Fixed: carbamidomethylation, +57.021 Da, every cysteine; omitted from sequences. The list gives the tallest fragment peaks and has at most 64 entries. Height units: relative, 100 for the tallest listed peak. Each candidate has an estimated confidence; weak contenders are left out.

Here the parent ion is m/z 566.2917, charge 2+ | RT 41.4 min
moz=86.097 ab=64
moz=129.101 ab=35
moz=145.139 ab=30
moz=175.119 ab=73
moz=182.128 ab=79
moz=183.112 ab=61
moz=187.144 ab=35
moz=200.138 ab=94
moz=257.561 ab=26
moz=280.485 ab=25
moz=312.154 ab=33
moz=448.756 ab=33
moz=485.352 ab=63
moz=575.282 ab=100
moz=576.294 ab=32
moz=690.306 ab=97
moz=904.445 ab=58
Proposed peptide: QVTLDSANQR
Chance of being right: 0.90
Mods: none; Chemical formula: C45H78N16O18; Monoisotopic mass: 1130.5680 Da; Mass error: +0.7 ppm; Explained intensity: 55%; Backbone bonds with an ion: 4 of 9
Assigned peaks:
575.282 y5
690.306 y6
200.138 a2
175.119 y1
86.097 imm(L/I)
904.445 y8
312.154 b3-17

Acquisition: Organisms in this study: Streptococcus pneumoniae TIGR4 and Streptococcus pneumoniae D39. The digesting enzyme was trypsin. Instrument of acquisition: Q Exactive HF.